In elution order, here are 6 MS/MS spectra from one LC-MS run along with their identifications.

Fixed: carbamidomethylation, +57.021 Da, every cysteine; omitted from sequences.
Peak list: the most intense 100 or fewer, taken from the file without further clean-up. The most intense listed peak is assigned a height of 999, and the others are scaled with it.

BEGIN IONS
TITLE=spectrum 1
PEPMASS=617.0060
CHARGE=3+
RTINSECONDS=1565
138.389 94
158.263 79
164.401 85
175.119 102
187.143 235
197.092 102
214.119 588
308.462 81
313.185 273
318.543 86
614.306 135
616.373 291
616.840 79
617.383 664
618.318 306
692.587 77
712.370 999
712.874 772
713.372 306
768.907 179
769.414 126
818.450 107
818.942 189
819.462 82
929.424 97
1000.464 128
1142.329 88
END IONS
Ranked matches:
* VNVIPVSQQQAQERPR [90%]
Modified residues: none
Theoretical neutral mass: 1847.9966 Da
Share of listed intensity explained: 58%
Backbone bonds with an ion: 5 of 15
From protein: 40S ribosomal protein S17 (ASPBRDRAFT_55138, A0A1L9UJK7)
Taxon: Aspergillus brasiliensis
Explained peaks: 175.119 -> y_1; 614.306 -> y_10 2+; 712.370 -> y_12 2+; 768.907 -> y_13 2+; 818.450 -> y_14 2+; 214.119 -> b_2; 313.185 -> b_3; 197.092 -> b_2-NH3; 712.874 -> y_12 2+ 13C; 713.372 -> y_12 2+ 13C2; 769.414 -> y_13 2+ 13C

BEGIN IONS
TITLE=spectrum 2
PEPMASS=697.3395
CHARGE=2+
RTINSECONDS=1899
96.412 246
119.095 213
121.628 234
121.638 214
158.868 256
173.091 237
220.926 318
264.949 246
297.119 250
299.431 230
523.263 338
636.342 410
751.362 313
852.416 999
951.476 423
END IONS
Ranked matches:
* EAGGQVTDIYGQR [90%]
Modified residues: none
Theoretical neutral mass: 1392.6634 Da
Share of listed intensity explained: 60%
Backbone bonds with an ion: 5 of 12
From protein: 3'(2'),5'-bisphosphate nucleotidase (ASPBRDRAFT_50824, A0A1L9V278)
Taxon: Aspergillus brasiliensis
Explained peaks: 523.263 -> y_4; 636.342 -> y_5; 751.362 -> y_6; 852.416 -> y_7; 951.476 -> y_8; 297.119 -> b_4-H2O; 173.091 -> a_2

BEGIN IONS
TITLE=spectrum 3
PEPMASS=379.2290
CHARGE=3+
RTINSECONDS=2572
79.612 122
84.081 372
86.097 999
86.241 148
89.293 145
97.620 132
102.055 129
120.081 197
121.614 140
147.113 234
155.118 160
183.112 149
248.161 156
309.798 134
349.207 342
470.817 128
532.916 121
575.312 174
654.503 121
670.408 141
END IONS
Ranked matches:
* KGFLEIVTTK [90%]
Modified residues: none
Theoretical neutral mass: 1134.6649 Da
Share of listed intensity explained: 61%
Backbone bonds with an ion: 4 of 9
From protein: Superoxide dismutase (ASPBRDRAFT_39460, A0A1L9URV2)
Taxon: Aspergillus brasiliensis
Explained peaks: 147.113 -> y_1; 248.161 -> y_2; 349.207 -> y_3; 575.312 -> b_5; 84.081 -> imm K-NH3; 86.097 -> imm L/I; 102.055 -> imm E; 120.081 -> imm F

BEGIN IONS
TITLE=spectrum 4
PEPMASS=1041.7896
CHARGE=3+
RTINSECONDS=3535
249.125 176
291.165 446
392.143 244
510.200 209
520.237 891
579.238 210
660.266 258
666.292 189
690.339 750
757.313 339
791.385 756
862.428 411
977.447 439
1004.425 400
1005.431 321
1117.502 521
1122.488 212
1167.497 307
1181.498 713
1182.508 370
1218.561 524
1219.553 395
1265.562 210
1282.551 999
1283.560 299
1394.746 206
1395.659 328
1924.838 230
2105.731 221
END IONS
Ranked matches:
* FEDGPNSTGVYM(ox)QASQLTGM(ox)DATGINDGSK [90%]
Modified residues: oxidation on M12 and oxidation on M20
Theoretical neutral mass: 3122.3445 Da
Share of listed intensity explained: 83%
Backbone bonds with an ion: 13 of 29
From protein: Cholesterol oxidase (ASPBRDRAFT_204420, A0A1L9URA2)
Taxon: Aspergillus brasiliensis
Explained peaks: 291.165 -> y_3; 520.237 -> y_5; 690.339 -> y_7; 791.385 -> y_8; 862.428 -> y_9; 977.447 -> y_10; 1181.498 -> y_12; 1282.551 -> y_13; 1395.659 -> y_14; 392.143 -> b_3; 660.266 -> b_6; 1004.425 -> b_10; 1167.497 -> b_11; 1117.502 -> y_12-CH4SO; 1218.561 -> y_13-CH4SO; 1924.838 -> b_18-H2O; 249.125 -> a_2; 510.200 -> internal-YM(ox)QA; 1005.431 -> b_10 13C; 1182.508 -> y_12 13C; 1283.560 -> y_13 13C

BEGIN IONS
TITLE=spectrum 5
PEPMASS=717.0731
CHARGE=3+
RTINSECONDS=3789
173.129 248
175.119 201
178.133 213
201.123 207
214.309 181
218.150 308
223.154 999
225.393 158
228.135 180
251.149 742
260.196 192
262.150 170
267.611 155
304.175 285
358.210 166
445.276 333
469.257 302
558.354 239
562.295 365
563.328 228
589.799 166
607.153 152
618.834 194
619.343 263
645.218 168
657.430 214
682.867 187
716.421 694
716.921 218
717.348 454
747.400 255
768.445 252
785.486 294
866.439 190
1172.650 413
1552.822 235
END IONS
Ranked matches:
* HIAFKPGSVDAIQQVINIAK [90%]
Modified residues: none
Theoretical neutral mass: 2148.2055 Da
Share of listed intensity explained: 50%
Backbone bonds with an ion: 9 of 19
From protein: Fatty acid synthase subunit beta (ASPBRDRAFT_194025, A0A1L9UV02)
Taxon: Aspergillus brasiliensis
Explained peaks: 218.150 -> y_2; 445.276 -> y_4; 558.354 -> y_5; 657.430 -> y_6; 785.486 -> y_7; 251.149 -> b_2; 469.257 -> b_4; 562.295 -> b_11 2+; 618.834 -> b_12 2+; 682.867 -> b_13 2+; 201.123 -> y_2-NH3; 768.445 -> y_7-NH3; 304.175 -> b_3-H2O; 223.154 -> a_2; 228.135 -> internal-QV

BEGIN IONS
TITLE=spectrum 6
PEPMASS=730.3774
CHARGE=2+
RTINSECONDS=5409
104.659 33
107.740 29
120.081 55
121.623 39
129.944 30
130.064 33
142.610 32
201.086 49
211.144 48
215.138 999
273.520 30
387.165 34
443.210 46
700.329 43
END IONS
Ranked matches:
* EIAEWASTFPLPV [90%]
Modified residues: none
Theoretical neutral mass: 1458.7395 Da
Share of listed intensity explained: 85%
Backbone bonds with an ion: 3 of 12
From protein: Serine hydroxymethyltransferase (ASPBRDRAFT_43425, A0A1L9UK25)
Taxon: Aspergillus brasiliensis
Explained peaks: 215.138 -> y_2; 443.210 -> b_4; 700.329 -> b_6; 201.086 -> internal-AE; 211.144 -> internal-PL; 387.165 -> internal-AEW; 120.081 -> imm F

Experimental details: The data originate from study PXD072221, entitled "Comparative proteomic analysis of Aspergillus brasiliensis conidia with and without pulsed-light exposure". The sample originates from Aspergillus brasiliensis CBS 101740. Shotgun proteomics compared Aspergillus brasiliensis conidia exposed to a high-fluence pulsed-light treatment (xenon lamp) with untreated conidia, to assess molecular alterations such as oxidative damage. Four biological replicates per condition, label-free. enzyme=trypsin. Instrument | Q Exactive HF.